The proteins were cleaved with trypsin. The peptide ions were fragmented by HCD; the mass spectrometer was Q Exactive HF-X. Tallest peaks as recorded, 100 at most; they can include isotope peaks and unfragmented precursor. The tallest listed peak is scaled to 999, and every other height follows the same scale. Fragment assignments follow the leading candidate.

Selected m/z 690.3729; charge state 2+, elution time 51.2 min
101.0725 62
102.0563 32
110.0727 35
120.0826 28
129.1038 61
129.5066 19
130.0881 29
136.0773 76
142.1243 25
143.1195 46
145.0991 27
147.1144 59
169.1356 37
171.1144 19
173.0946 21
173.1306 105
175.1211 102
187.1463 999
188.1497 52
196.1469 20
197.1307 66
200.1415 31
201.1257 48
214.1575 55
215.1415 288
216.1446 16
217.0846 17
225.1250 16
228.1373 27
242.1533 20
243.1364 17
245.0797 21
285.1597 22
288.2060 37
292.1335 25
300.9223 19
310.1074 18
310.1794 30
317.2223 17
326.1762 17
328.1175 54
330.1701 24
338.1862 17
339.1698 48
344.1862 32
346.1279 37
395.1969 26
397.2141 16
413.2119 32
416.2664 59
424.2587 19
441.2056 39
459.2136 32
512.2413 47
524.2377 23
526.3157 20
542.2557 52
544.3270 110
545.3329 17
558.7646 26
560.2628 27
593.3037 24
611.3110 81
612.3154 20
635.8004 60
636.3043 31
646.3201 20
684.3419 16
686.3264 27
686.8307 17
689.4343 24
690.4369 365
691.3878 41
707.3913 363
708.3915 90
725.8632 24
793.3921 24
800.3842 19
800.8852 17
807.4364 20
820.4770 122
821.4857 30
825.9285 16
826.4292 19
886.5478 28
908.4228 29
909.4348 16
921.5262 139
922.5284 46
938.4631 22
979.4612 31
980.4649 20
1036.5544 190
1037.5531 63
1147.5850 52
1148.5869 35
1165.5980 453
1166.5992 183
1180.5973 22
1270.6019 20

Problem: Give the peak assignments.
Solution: 101.0725 is imm Q, 102.0563 is imm E, 136.0773 is imm Y, 175.1211 is y1, 187.1463 is a2, 188.1497 is a2 M+1, 197.1307 is b2-H2O, 214.1575 is internal QL-CO, 215.1415 is b2, 216.1446 is b2 M+1, 217.0846 is internal DT, 225.1250 is internal IE-H2O, 242.1533 is internal QL, 243.1364 is internal IE, 245.0797 is internal ED, 288.2060 is y2, 292.1335 is internal YQ, 326.1762 is b3-H2O, 328.1175 is internal EDT-H2O, 330.1701 is internal DTI, 344.1862 is b3, 346.1279 is internal EDT, 416.2664 is y3, 441.2056 is b4-H2O, 459.2136 is b4, 526.3157 is y4-H2O, 542.2557 is b5-H2O, 544.3270 is y4, 545.3329 is y4 M+1, 560.2628 is b5, 707.3913 is y5, 708.3915 is y5 M+1, 820.4770 is y6, 821.4857 is y6 M+1, 921.5262 is y7, 922.5284 is y7 M+1, 1036.5544 is y8, 1037.5531 is y8 M+1, 1147.5850 is y9-H2O, 1148.5869 is y9-H2O M+1, 1165.5980 is y9, 1166.5992 is y9 M+1

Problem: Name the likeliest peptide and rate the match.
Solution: TIEDTIYQQLR, 99%

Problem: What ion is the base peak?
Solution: m/z 187.1463 = a2; the first 2 residues (TI), charge 1+, minus CO.